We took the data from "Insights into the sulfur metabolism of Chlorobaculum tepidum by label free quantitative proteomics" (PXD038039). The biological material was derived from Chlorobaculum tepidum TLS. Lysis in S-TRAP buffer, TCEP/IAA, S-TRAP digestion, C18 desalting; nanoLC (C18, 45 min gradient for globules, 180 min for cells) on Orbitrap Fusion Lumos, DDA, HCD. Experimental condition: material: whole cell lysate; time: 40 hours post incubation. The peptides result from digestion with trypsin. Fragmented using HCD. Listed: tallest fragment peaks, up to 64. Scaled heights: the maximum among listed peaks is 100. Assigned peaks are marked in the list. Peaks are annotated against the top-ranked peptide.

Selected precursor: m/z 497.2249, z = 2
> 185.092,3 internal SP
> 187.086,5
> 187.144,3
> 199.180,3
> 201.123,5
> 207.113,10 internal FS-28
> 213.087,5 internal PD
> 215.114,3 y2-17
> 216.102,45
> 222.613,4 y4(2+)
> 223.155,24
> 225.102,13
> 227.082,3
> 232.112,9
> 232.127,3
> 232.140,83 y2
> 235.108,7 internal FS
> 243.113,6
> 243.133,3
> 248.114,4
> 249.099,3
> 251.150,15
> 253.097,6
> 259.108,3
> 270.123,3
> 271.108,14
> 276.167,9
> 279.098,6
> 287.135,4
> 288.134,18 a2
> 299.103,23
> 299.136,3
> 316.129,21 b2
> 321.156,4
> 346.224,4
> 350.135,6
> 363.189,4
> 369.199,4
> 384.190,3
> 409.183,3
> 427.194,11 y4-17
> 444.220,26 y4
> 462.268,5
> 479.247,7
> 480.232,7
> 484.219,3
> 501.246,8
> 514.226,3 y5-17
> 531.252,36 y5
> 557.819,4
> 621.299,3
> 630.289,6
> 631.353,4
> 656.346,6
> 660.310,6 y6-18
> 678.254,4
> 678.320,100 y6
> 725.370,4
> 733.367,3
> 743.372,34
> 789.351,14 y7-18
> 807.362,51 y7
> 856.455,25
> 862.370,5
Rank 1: WEFSPDGR
Reliability: very strong, 99%
PTMs: none
Elemental formula: C45H60N12O14
Explained intensity: 52%
Protein: Peptide ABC transporter, periplasmic peptide-binding protein, putative (CT1420, Q8KCJ8)
Taxon: Chlorobaculum tepidum
Observed mass: 992.435 Da
Stretches of unproven order: P5-D6, G7-R8